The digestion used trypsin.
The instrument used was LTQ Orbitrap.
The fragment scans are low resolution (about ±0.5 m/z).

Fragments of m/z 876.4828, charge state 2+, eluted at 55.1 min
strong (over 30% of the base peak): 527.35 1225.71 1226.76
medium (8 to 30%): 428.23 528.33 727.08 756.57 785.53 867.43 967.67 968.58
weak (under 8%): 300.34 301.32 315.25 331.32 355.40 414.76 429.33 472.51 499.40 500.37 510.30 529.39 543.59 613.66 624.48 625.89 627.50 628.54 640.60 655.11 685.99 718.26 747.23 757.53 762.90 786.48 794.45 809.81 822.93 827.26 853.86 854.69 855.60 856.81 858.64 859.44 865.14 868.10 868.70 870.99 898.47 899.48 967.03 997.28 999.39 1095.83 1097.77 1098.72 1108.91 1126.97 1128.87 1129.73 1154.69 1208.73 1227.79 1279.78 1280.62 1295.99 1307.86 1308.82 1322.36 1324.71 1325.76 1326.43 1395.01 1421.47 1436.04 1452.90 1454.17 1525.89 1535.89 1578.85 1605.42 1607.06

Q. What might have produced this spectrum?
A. LWQVPETLPEEVLAK 99%

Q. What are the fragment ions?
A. b2 (300.34); b3 (428.23); b3 M+1 (429.33); a4 (499.40); b4 (527.35); b4 M+1 (528.33); y13^2+ (727.08); y7 (785.53); y7 M+1 (786.48); b7 (854.69); p-H2O^2+ (867.43); y8 (898.47); y8 M+1 (899.48); b8 (967.67); y11 (1225.71); y11 M+1 (1226.76); y12-NH3 (1307.86); y12-NH3 M+1 (1308.82); y12 (1324.71); y12 M+1 (1325.76)

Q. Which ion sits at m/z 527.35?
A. The annotation at m/z 527.35 is b4, which stands for the first 4 residues (LWQV), charge 1+.

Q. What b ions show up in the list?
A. b2, b3, b4, b7 and b8.

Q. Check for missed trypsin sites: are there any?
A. No, none.